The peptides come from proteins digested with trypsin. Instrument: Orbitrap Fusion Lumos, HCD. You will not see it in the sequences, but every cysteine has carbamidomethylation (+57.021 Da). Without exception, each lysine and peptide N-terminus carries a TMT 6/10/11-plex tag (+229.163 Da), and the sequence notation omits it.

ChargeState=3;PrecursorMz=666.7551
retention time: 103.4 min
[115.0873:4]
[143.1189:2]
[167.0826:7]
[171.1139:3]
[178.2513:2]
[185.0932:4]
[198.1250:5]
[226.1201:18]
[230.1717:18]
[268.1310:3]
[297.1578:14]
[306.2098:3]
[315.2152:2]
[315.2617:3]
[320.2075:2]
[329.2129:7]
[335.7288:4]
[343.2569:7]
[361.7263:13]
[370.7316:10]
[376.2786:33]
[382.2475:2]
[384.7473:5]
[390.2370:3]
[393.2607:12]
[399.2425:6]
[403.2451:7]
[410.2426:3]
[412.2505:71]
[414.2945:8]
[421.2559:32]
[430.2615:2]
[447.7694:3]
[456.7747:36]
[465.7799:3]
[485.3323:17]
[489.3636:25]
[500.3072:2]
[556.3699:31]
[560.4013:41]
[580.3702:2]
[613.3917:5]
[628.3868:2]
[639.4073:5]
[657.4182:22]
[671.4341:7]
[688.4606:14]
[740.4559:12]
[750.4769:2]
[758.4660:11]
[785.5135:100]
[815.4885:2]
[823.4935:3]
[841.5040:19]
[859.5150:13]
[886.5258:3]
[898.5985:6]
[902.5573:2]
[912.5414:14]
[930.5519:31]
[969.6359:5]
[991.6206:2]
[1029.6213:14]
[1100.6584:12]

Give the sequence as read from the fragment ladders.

Taking the precursor at m/z 666.7551 with its charge of 3+, we get a neutral mass of 1997.243 Da.

y ladder, starting at 19.018 for water plus a proton, read from the C-terminus:
y1 376.2786: +357.2608 = K(+229.16)
y2 489.3636: +113.0850 = L/I
y3 560.4013: +71.0377 = A
y4 688.4606: +128.0593 = Q
y5 785.5135: +97.0529 = P
y6 898.5985: +113.0850 = L/I
y7 969.6359: +71.0374 = A
Remainder from the last y ion to MH+: 1028.61 = unidentified residues

From the N-terminus, the b series, with one proton (1.007) as its origin:
b1 343.2569: +342.2496 = L/I with the terminal +229.16
b2 414.2945: +71.0376 = A
b3 485.3323: +71.0378 = A
b4 556.3699: +71.0376 = A
b5 657.4182: +101.0483 = T
b6 758.4660: +101.0478 = T
b7 859.5150: +101.0490 = T
b8 930.5519: +71.0369 = A
b9 1029.6213: +99.0694 = V
b10 1100.6584: +71.0371 = A

LAAATTTAVALPQALK is the matched peptide, and its calculated mass is 1997.229 Da. The ladders do not distinguish L from I.

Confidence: almost certain, 99%
Ion assignments:
  143.1189 internal AV-CO
  171.1139 internal AV
  198.1250 internal PQ-CO
  226.1201 internal PQ
  230.1717 tag ion
  297.1578 internal PQA
  315.2617 a1
  343.2569 b1
  376.2786 y1
  384.7473 y5-NH3²⁺
  393.2607 y5²⁺
  410.2426 internal ALPQ
  414.2945 b2
  485.3323 b3
  489.3636 y2
  556.3699 b4
  560.4013 y3
  639.4073 b5-H2O
  657.4182 b5
  671.4341 y4-NH3
  688.4606 y4
  740.4559 b6-H2O
  758.4660 b6
  785.5135 y5
  841.5040 b7-H2O
  859.5150 b7
  898.5985 y6
  902.5573 a8
  912.5414 b8-H2O
  930.5519 b8
  969.6359 y7
  1029.6213 b9
  1100.6584 b10